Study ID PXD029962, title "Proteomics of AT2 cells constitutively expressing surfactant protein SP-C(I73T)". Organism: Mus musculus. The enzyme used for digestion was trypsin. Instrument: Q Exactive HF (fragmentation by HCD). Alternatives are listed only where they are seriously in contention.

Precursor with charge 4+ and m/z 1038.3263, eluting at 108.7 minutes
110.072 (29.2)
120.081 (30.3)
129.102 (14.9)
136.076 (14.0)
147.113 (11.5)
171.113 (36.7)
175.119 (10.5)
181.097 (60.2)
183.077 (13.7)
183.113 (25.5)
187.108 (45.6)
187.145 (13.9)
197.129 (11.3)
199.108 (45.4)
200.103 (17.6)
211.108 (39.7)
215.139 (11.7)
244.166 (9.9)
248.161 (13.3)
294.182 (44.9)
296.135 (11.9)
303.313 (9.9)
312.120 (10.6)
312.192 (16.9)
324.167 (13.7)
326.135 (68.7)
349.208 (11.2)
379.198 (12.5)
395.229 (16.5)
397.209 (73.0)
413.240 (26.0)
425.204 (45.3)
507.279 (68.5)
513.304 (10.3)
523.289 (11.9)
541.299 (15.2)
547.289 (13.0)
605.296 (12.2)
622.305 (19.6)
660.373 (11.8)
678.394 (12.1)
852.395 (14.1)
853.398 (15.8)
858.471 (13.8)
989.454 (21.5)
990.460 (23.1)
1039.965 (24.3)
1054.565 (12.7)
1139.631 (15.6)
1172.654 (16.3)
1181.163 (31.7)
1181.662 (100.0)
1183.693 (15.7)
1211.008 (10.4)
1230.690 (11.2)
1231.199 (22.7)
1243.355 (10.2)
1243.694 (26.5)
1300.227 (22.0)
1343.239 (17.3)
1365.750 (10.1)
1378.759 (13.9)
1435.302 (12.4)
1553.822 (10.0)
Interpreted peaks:
  397.209 a4+
  326.135 b3+
  507.279 y5+
  425.204 b4+
  294.182 int(PTL-H2O)
  211.108 b2+
  1181.163 y22++
  120.081 F immonium
  110.072 H immonium
  413.240 int(PTLT)
  183.113 a2+
  990.460 y9+ M+1
  1231.199 y23++ M+1
  989.454 y9+
  622.305 y6+
  312.192 int(PTL)
  1172.654 y22-NH3++
  541.299 int(PTLTGA)
  129.102 y1-H2O+
  852.395 y8+
  324.167 int(SHV)
  248.161 y2+
  605.296 b6-H2O+
  296.135 int(ASH)
  147.113 y1+
  1230.690 y23++
  349.208 y3+
  1553.822 b16+
First choice: (-17.03)-QVDVPTLTGAFGILASHVPTLQVLRPGLVVVHTEDGTTTK, fairly high
Chemical formula: C187H305N49O57
Error: +6.9 ppm
Intensity explained: 51%
From protein: ATP synthase F(1) complex subunit delta, mitochondrial (Atp5f1d, Q9D3D9)
Position in protein: 57-96
Neutral mass: 4149.276 Da